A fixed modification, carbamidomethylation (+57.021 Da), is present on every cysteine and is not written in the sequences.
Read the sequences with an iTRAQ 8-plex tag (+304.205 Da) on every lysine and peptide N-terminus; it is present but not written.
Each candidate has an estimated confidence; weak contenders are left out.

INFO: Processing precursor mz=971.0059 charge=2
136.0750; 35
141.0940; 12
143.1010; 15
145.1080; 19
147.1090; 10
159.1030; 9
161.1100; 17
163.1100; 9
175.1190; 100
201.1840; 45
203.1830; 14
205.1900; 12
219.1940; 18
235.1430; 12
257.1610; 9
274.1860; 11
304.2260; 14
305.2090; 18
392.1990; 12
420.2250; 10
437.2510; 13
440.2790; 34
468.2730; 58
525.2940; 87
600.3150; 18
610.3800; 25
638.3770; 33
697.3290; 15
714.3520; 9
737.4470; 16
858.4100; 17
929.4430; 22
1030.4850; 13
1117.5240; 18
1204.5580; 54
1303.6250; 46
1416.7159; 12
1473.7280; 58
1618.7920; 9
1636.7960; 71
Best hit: YGIVSSTAGSNYYVR
Confidence in the match: 0.99
Next best: none
Modified residues: only the fixed ones
Elemental formula: C80[13C]7H133N22[15N]O27
Error: +1.3 ppm
Explained intensity: 71%
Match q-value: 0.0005
Stretches of unproven order: G9-S10
Matched peaks: 136.08 -> imm Y, 175.12 -> y1, 257.16 -> y2-NH3, 274.19 -> y2, 305.21 -> intact tag, 420.23 -> y3-NH3, 437.25 -> y3, 440.28 -> a1, 468.27 -> b1, 525.29 -> b2, 600.32 -> y4, 610.38 -> a3, 638.38 -> b3, 697.33 -> y5-NH3, 714.35 -> y5, 737.45 -> b4, 858.41 -> y7, 929.44 -> y8, 1030.49 -> y9, 1117.52 -> y10, 1204.56 -> y11, 1303.63 -> y12, 1416.72 -> y13, 1473.73 -> y14

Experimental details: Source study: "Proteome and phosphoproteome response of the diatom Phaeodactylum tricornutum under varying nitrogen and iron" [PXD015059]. Biological source: Phaeodactylum tricornutum. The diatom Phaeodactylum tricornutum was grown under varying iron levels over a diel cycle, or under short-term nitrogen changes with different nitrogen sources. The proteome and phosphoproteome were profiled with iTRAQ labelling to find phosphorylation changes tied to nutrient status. Sample conditions: material: cells. Protease used: trypsin. Measurements were performed with LTQ Orbitrap Velos as the instrument.